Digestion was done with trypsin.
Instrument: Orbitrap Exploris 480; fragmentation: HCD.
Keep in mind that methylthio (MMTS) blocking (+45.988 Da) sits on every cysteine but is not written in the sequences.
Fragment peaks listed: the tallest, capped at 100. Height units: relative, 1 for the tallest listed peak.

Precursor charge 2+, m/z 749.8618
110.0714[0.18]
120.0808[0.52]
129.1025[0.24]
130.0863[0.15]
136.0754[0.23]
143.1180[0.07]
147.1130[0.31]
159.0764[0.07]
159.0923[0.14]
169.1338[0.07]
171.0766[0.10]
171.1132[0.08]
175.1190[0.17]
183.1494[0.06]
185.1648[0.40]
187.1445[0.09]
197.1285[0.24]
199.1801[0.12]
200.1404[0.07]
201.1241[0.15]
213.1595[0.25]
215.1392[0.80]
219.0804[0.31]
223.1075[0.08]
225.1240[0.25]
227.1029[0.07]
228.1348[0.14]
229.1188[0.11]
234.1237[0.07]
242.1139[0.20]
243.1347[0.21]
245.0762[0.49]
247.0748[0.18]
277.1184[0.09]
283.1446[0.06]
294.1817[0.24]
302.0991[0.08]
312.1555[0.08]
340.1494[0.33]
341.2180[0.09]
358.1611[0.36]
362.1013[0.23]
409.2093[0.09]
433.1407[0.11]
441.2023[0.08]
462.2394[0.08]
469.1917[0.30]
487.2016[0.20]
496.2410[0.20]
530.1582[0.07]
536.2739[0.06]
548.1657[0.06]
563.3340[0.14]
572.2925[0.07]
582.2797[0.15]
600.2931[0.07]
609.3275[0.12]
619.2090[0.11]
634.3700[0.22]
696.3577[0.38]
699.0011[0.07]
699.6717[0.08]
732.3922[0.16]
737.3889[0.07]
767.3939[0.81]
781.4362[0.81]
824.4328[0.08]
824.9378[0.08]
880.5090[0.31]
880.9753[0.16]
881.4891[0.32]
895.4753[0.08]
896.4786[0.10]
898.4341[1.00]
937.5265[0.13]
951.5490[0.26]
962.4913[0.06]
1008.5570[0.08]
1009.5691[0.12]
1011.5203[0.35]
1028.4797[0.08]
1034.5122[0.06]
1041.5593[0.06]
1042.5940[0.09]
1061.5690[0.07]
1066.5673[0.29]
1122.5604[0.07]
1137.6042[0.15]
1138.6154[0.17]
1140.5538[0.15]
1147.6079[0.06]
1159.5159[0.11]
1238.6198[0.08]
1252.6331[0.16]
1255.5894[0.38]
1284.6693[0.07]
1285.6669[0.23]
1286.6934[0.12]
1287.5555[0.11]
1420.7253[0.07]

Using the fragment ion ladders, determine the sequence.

Precursor m/z 749.8618 at 2+ works out to 1497.709 Da neutral mass.

Take water plus a proton (19.018) as the start and read the y series from the C-terminus:
y1 175.1190: +156.1012 = R
y(n) 563.3340: +388.2150 = residues not identified by this step
y(n) 634.3700: +71.0360 = A
y(n) 781.4362: +147.0662 = F
y(n) 880.5090: +99.0728 = V
y(n) 951.5490: +71.0400 = A
y(n) 1066.5673: +115.0183 = D
y(n) 1137.6042: +71.0369 = A
y(n) 1252.6331: +115.0289 = D
From the last y ion to the intact peptide (MH+): 246.08 = a gap that may be D + M (this step gives no order)

Series: b; read from: N-terminus; start: a proton (1.007):
b2 247.0748: +246.0675 = a gap that may be C(+45.99) + P, or D + M (this step gives no order)
b3 362.1013: +115.0265 = D
b4 433.1407: +71.0394 = A
b5 548.1657: +115.0250 = D
b6 619.2090: +71.0433 = A

These singly charged ions give only part of the sequence: <gap 246.0675>DADAVFA<gap 388.2150>R.

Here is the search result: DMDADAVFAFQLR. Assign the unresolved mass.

246.0675 Da is DM, whose residues add up to 246.067.
388.2150 Da is FQL, whose residues add up to 388.211.
Peptide mass: 1497.692 Da (calculated).

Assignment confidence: high, 90%
Peaks accounted for: F immonium 120.0808 | y1 175.1190 | a2 219.0804 | b2 247.0748 | int. DAD 302.0991 | b3 362.1013 | b4 433.1407 | b5-H2O 530.1582 | b5 548.1657 | y4 563.3340 | b6 619.2090 | y5 634.3700 | y6 781.4362 | y7 880.5090 | y8 951.5490 | y9 1066.5673 | y10 1137.6042 | y10+i 1138.6154 | y11 1252.6331
Probable co-eluting peptide: ELDELMASLSDFK (2+), giving y1 147.1130 | b2 243.1347 | y2 294.1817 | b3 358.1611 | y3 409.2093 | b4 487.2016 | y4 496.2410 | y5 609.3275 | y6 696.3577 | y7 767.3939 | y8 898.4341 | y9 1011.5203 | y10 1140.5538 | y11 1255.5894